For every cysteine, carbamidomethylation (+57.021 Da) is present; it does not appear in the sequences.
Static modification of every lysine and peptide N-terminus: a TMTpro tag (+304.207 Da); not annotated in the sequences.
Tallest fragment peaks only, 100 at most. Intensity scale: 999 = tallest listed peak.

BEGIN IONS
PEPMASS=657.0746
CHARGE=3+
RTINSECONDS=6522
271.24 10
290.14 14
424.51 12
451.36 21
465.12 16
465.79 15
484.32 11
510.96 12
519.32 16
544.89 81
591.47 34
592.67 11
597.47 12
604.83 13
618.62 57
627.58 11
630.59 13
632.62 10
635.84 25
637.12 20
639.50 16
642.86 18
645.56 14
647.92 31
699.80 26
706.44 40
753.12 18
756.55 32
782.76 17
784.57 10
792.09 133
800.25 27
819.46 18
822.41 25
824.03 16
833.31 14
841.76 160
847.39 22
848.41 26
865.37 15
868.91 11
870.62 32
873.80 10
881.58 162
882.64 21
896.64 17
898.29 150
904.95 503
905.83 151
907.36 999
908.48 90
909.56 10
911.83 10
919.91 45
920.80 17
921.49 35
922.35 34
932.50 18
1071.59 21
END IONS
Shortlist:
1. CLQLLRPGGVLAVLR, probability 99%
PTMs: only the fixed ones; Elemental formula: C82[13C]7H158N24[15N]2O21S; Theoretical neutral mass: 1968.1991 Da; Precursor mass error: +1.5 ppm; Matched intensity: 24%; Bonds covered: 7 of 14; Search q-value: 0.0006; Source protein: Catechol O-methyltransferase domain-containing protein 1 (Comtd1, Q8BIG7); Organism: Mus musculus; Precursor neutral mass: 1968.202 Da
Ion assignments:
m/z 544.89: b6^2
m/z 699.80: b10^2
m/z 706.44: b3
m/z 756.55: b11^2
m/z 792.09: b12^2
m/z 841.76: b13^2
m/z 881.58: y9
m/z 882.64: y9 isotope
m/z 898.29: b14^2
m/z 1071.59: b6-NH3

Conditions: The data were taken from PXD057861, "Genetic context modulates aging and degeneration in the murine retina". The sample derives from Mus musculus. Sample conditions: material: retina; mixed conditions: nine mouse strains at 4, 12 and 18 months, both sexes, plus pooled carrier channel. Proteolytic enzyme: trypsin. The instrument was Orbitrap Eclipse, and the fragmentation method was CID. Fragments were measured at unit resolution, so match them within 0.5 m/z.